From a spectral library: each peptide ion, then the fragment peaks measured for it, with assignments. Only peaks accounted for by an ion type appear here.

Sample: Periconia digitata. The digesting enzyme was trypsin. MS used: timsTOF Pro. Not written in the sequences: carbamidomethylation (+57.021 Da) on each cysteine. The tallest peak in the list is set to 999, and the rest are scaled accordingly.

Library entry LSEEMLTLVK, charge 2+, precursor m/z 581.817
312.150,41 b3-H2O
460.307,119 y4
573.389,290 y5
590.249,46 b5
704.432,228 y6
833.473,343 y7
944.512,69 y8-H2O
962.522,659 y8
1031.542,112 y9-H2O
1049.550,999 y9
Estimated probability: 99%

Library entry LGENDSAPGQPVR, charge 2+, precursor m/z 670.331
371.238,45 y3
529.224,22 b5
599.226,20 b6-NH3
616.263,30 b6
653.367,578 y6
659.296,23 a7
661.335,33 p-H2O++
687.285,87 b7
724.402,102 y7
811.433,121 y8
926.453,33 y9
969.422,56 b10
1022.498,23 y10-H2O
1040.512,132 y10
1339.656,999 p
Estimated probability: 99%

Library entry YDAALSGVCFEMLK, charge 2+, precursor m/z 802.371
260.191,32 y2
350.130,120 b3
371.188,36 DAAL internal
393.171,42 a4
421.168,236 b4
534.250,238 b5
592.304,38 y10++
603.269,28 b6-H2O
621.282,237 b6
663.328,80 y12++
678.316,40 b7
777.368,76 b8
827.372,258 y6
926.440,101 y7
983.464,532 y8
1070.493,999 y9
1084.473,35 b10
1183.581,324 y10
1254.631,98 y11
1307.640,53 y12-H2O
1325.666,75 y12
1457.648,27 b13
1603.736,952 p
Estimated probability: 99%

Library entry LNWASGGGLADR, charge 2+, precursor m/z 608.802
397.183,44 b3-NH3
414.208,127 b3
457.253,21 a4
468.221,62 b4-NH3
485.247,65 b4
552.262,32 y11++
572.281,49 b5
588.306,149 y6
628.297,15 y7-NH3
645.328,464 y7
714.349,29 y8-H2O
732.359,999 y8
803.397,718 y9
972.447,102 y10-NH3
989.476,603 y10
1103.516,54 y11
1216.598,175 p
Estimated probability: 99%